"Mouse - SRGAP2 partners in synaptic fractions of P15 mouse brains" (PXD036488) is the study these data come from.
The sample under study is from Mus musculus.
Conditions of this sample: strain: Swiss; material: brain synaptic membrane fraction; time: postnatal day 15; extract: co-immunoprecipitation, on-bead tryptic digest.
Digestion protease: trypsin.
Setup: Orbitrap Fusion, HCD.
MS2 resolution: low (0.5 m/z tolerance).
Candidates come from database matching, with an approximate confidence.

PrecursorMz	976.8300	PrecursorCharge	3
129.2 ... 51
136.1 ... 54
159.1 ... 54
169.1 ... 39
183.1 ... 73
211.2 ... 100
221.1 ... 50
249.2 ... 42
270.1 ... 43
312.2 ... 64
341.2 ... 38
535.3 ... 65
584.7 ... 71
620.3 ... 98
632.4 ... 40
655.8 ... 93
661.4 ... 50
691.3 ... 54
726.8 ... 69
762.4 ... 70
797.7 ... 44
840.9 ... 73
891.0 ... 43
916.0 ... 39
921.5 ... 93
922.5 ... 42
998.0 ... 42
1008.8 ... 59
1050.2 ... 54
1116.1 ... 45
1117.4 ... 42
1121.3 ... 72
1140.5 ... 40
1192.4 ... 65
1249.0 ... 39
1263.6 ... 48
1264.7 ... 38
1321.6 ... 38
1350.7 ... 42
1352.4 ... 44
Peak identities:
620.3  b15++
921.5  y9
655.8  b16++
1121.3  y11
762.4  b19++
726.8  b18++
535.3  b13++
1192.4  y12
136.1  imm(Y)
1050.2  y10
691.3  b17++
129.2  b2 or y1-H2O
661.4  y7
1263.6  y13
922.5  y9 M+1
632.4  y13++
1264.7  y13 M+1
Leading candidate: AGSREAAAAAAAAVAAAAAAAAAAEPYPASGTTK [probable, 90%]
Monoisotopic mass: 2927.4737 Da; Bonds covered: 12 of 33; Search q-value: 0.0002; From protein: RNA demethylase ALKBH5 (Alkbh5, Q3TSG4); Protein positions: 25-58; Measured neutral mass: 2927.468 Da; Order not shown by the fragments: A1-A13, V14-A15, P26-Y27, P28-K34